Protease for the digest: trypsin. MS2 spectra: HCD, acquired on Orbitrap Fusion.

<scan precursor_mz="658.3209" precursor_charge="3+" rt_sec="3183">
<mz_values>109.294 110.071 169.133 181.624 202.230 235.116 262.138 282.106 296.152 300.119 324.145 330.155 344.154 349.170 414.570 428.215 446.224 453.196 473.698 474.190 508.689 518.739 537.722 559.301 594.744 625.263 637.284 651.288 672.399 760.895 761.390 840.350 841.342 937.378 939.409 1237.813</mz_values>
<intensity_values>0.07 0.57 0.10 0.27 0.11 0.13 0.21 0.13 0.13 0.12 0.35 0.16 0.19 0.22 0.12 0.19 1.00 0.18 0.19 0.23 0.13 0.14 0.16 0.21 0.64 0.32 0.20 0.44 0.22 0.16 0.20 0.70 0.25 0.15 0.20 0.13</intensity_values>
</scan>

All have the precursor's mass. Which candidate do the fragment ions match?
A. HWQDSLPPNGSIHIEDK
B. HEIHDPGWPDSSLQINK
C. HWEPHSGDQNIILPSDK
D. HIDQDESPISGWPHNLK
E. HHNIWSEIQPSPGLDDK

HWEPHSGDQNIILPSDK, option C. Per candidate, the matched b and y ions number 3 for A, 0 for B, 13 for C, 0 for D and 1 for E.

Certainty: 99%
Annotated peaks: 110.071 [Imm-H] | 262.138 [y(2)] | 282.106 [int PSD-H2O] | 296.152 [a(2)] | 300.119 [int PSD] | 324.145 [b(2)] | 344.154 [b(5)^2+] | 349.170 [y(3)] | 428.215 [y(4)-H2O] | 446.224 [y(4)] | 453.196 [b(3)] | 473.698 [b(8)^2+] | 537.722 [b(9)^2+] | 559.301 [y(5)] | 594.744 [b(10)^2+] | 651.288 [b(11)^2+] | 672.399 [y(6)] | 760.895 [y(14)^2+] | 761.390 [y(14)^2+ iso1]